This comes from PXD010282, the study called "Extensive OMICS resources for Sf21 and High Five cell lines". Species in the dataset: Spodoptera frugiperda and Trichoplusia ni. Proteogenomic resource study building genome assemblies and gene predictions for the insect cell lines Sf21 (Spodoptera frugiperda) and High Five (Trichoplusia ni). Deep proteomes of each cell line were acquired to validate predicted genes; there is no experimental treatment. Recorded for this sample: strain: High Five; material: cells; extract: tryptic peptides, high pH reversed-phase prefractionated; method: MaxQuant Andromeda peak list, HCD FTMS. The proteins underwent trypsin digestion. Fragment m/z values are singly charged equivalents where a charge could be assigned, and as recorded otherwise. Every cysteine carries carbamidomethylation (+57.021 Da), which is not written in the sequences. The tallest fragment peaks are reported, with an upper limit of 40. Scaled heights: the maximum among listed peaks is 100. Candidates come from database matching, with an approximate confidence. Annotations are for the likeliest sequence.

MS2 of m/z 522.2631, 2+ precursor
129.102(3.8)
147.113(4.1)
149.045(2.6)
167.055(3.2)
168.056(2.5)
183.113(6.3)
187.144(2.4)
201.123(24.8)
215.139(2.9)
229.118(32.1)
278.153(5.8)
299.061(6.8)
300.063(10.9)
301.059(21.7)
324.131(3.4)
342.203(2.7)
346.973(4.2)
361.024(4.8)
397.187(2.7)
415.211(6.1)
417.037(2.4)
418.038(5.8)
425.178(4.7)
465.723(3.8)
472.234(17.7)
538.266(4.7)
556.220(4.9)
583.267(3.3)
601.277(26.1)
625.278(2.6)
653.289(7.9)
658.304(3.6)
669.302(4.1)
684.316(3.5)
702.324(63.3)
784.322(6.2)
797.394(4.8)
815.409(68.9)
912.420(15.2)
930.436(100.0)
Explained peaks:
- y1, 147.113
- y2, 278.153
- y3, 415.211
- y4, 472.234
- y5, 601.277
- y6, 702.324
- y7, 815.409
- y8, 930.436
- y8++, 465.723
- b2, 229.118
- b3, 342.203
- y1-H2O, 129.102
- y5-H2O, 583.267
- y6-H2O, 684.316
- y7-H2O, 797.394
- y8-H2O, 912.420
- a2, 201.123
- int(LT-CO), 187.144
- int(LT), 215.139
- int(EGH), 324.131
- int(TEGH), 425.178
Candidates:
1) IDLTEGHMK	0.99
Modified residues: none | Molecular formula: C44H74N12O15S | Error: -0.1 ppm | Source protein: Ubiquitin carboxyl-terminal hydrolase (LOC113497019, A0A7E5VV85) | Residues: 111-119 | Organism: Trichoplusia ni | Neutral mass: 1042.512 Da